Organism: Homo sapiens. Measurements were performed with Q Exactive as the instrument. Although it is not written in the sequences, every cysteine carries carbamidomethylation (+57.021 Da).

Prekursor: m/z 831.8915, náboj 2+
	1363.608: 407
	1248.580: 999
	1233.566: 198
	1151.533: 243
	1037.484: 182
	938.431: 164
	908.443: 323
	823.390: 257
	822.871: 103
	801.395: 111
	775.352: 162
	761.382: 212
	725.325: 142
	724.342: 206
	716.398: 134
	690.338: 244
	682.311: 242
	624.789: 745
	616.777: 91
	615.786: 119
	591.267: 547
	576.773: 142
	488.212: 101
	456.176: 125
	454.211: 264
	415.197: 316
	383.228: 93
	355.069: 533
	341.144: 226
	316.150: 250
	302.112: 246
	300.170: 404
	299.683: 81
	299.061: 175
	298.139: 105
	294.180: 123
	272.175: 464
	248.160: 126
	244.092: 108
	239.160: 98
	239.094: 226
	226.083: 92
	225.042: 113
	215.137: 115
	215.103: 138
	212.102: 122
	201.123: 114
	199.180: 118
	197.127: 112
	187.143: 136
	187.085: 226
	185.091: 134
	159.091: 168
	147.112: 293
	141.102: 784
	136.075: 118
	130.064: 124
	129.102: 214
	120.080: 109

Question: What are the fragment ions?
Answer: Imm-F = 120.080; y1-H2O = 129.102; y1 = 147.112; Imm-W = 159.091; int(PN) = 212.102; int(NE-H2O) = 226.083; int(NE) = 244.092; a2 = 272.175; y2 = 294.180; b2 = 300.170; int(WD) = 302.112; int(PNE) = 341.144; b3 = 415.197; y3 = 454.211; int(DPNE) = 456.176; int(PNEF) = 488.212; y4 = 591.267; y10-H2O^2 = 615.786; y10^2 = 624.789; y11^2 = 682.311; y5 = 690.338; y6 = 761.382; y12^2 = 775.352; y7 = 908.443; y8 = 1037.484; y9 = 1151.533; y10 = 1248.580; y11 = 1363.608

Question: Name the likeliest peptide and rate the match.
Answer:
  LWDPNEFAVHCFK: 99%

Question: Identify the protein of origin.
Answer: Protein EFR3 homolog A (EFR3A, Q14156), residues 266 to 278.

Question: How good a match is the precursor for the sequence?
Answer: Using the theoretical m/z of 831.8903, one obtains an error of +1.4 ppm.